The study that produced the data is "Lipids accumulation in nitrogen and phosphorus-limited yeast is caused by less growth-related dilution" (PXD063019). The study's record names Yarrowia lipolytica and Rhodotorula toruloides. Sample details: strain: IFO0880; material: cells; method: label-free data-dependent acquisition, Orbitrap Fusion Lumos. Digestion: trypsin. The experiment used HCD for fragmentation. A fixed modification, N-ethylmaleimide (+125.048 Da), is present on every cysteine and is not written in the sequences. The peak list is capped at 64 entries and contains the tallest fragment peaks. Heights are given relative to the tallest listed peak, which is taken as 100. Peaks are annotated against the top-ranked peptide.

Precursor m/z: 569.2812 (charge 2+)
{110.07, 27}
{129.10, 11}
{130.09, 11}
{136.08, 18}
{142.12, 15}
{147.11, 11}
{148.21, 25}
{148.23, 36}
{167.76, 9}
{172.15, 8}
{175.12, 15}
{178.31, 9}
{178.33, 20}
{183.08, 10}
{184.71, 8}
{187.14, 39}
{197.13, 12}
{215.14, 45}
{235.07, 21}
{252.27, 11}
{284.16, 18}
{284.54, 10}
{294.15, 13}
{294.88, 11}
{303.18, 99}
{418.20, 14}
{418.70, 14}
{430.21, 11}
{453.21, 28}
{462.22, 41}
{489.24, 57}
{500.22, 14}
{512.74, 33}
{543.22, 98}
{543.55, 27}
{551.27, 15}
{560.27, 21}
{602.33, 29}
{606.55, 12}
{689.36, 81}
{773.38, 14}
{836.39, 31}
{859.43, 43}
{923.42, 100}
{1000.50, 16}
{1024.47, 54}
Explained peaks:
175.12,y1
303.18,y2
418.20,y3
489.24,y4
602.33,y5
689.36,y6
836.39,y7
418.70,y7 2+
923.42,y8
462.22,y8 2+
1024.47,y9
512.74,y9 2+
215.14,b2
859.43,y8-CH4SO
453.21,y8-H2O 2+
197.13,b2-H2O
284.16,b3-H2O
187.14,a2
560.27,precursor-H2O 2+
235.07,internal SM[Oxidation]
Best match: ITSM[Oxidation]SIADQR
Reliability: 99%
Share of listed intensity explained: 63%; Cleavages seen: 9 of 9; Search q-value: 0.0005